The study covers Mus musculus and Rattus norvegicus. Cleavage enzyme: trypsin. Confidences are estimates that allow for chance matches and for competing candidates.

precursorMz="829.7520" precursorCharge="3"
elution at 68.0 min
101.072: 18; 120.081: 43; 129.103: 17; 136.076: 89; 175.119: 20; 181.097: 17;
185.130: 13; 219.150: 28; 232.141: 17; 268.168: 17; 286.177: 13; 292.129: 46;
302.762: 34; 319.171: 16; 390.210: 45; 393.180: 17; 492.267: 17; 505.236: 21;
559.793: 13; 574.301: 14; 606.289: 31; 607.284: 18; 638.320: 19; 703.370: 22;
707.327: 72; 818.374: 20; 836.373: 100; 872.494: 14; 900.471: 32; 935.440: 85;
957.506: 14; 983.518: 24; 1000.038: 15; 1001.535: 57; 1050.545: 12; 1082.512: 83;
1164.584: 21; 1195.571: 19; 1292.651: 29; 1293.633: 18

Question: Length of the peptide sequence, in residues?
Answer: It has 22 residues.

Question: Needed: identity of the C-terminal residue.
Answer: R, that is, arginine.

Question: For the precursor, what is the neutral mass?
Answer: (m/z − 1.00728) × 3 = 2486.234 Da.

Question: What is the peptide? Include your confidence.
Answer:
* TLDRETIATYQLFVETTDASGR, near certain

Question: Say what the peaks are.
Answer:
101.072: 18 immonium Q; 120.081: 43 immonium F; 129.103: 17 ?; 136.076: 89 immonium Y; 175.119: 20 y1; 181.097: 17 ?;
185.130: 13 internal IA; 219.150: 28 ?; 232.141: 17 y2; 268.168: 17 ?; 286.177: 13 internal TIA; 292.129: 46 internal YQ;
302.762: 34 ?; 319.171: 16 y3; 390.210: 45 y4; 393.180: 17 internal TYQ; 492.267: 17 b9-H2O 2+; 505.236: 21 y5;
559.793: 13 ?; 574.301: 14 ?; 606.289: 31 y6; 607.284: 18 ?; 638.320: 19 b11-NH3 2+; 703.370: 22 b12 2+;
707.327: 72 y7; 818.374: 20 y8-H2O; 836.373: 100 y8; 872.494: 14 ?; 900.471: 32 b8; 935.440: 85 y9;
957.506: 14 ?; 983.518: 24 b9-H2O; 1000.038: 15 ?; 1001.535: 57 b9; 1050.545: 12 ?; 1082.512: 83 y10;
1164.584: 21 b10; 1195.571: 19 ?; 1292.651: 29 b11; 1293.633: 18 ?

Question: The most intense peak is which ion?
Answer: Identity of m/z 836.373: y8 - the last 8 residues (ETTDASGR), charge 1+.

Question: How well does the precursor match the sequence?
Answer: Error in ppm: +2.1 (calculated m/z 829.7502).

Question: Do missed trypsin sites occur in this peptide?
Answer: No cut occurred after R4, so the count is 1.

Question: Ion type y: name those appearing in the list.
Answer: y1, y2, y3, y4, y5, y6, y7, y8, y9 and y10.